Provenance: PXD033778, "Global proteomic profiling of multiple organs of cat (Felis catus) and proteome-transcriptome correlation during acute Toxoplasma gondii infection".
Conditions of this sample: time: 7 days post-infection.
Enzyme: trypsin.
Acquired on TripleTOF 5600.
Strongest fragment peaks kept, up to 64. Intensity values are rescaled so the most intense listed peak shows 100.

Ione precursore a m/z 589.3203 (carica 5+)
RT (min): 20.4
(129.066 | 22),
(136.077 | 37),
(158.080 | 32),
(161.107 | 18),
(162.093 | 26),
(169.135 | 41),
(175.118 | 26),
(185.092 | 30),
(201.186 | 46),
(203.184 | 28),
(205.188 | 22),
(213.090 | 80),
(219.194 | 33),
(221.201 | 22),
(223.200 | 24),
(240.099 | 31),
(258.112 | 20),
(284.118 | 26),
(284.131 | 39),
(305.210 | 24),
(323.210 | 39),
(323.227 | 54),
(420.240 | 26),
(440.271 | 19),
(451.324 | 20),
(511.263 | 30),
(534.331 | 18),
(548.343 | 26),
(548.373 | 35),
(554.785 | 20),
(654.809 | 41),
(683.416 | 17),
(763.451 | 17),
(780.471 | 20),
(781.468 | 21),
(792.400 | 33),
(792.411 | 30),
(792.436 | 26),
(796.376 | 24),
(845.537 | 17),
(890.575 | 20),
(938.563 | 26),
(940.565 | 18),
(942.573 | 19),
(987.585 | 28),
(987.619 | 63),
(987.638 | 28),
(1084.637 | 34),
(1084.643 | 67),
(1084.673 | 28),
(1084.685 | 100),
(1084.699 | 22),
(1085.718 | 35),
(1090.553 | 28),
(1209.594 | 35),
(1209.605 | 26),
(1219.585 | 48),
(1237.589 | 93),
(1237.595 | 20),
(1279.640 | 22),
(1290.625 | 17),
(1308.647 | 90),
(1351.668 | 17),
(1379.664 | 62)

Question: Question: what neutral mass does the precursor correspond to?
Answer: 2941.565 Da [(m/z − 1.00728) × 5].

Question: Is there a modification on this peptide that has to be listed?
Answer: Yes, the peptide is modified: an iTRAQ 8-plex tag on the N-terminus and an iTRAQ 8-plex tag on K22.

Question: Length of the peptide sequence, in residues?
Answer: 22 residues.

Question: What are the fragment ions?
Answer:
mz,ion
451.324,y1 +K[iTRAQ8plex]
548.373,y2 +P
890.575,y5 +SVR
987.619,y6 +P
1084.673,y7 +P
420.240,b1 +[iTRAQ8plex]-D
792.411,b4 +RTD
511.263,b6²⁺ +QT
554.785,b7²⁺ +S
1237.595,b8 +E
1308.647,b9 +A
654.809,b9²⁺
1379.664,b10 +A
796.376,b12²⁺ +PD
534.331,y7-NH3²⁺
1090.553,b7-H2O
1219.585,b8-H2O
1290.625,b9-H2O
548.343,a2
1209.605,a8
1351.668,a10
305.210,tag ion

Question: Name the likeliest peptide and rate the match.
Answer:
  [iTRAQ8plex]-DRTDQTSEAAPDAPVPPSVRPK[iTRAQ8plex], high